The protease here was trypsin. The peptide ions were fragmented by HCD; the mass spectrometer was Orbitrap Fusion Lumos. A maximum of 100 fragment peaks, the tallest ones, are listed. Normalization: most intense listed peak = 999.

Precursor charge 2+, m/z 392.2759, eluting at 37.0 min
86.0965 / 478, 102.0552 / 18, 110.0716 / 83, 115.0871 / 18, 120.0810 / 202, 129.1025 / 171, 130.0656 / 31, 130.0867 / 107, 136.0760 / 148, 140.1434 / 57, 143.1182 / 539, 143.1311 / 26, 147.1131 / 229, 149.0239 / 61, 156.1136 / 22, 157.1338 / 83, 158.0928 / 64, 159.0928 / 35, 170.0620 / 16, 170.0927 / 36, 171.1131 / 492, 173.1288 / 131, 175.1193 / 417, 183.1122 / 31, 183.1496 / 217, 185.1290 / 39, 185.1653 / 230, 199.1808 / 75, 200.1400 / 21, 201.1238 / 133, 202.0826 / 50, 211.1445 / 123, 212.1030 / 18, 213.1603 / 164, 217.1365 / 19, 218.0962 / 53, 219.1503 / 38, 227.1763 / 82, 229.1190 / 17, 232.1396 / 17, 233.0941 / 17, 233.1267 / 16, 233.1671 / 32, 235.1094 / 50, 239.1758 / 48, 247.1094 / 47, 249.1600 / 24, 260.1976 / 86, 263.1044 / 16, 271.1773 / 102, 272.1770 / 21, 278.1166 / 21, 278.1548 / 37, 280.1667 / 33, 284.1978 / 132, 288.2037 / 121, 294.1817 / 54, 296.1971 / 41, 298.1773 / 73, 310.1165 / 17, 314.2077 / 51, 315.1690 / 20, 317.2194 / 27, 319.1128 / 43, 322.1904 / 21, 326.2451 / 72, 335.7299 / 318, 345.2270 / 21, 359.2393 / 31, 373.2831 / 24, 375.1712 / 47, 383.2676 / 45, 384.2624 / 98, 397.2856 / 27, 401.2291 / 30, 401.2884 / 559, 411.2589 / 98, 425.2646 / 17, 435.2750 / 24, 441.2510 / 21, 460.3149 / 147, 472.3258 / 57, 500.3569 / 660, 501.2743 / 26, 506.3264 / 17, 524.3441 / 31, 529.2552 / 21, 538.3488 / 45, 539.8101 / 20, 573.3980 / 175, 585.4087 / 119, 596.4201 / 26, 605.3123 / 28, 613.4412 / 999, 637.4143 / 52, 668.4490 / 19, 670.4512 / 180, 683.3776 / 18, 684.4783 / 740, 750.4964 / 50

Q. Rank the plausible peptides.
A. VALVLLR (secure)

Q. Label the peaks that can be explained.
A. {"immonium L/I": 86.0965, "a2": 143.1182, "int(AL-CO)": 157.1338, "y1-NH3": 158.0928, "b2": 171.1131, "y1": 175.1193, "int(AL)": 185.1290, "int(LV-CO)": 185.1653, "int(LL-CO)": 199.1808, "int(LV)": 213.1603, "int(LL)": 227.1763, "y2-NH3": 271.1773, "b3": 284.1978, "y2": 288.2037, "int(LVL)": 326.2451, "b4": 383.2676, "y3-NH3": 384.2624, "y3": 401.2884, "y4": 500.3569, "y5-NH3": 596.4201, "y5": 613.4412, "y6": 684.4783}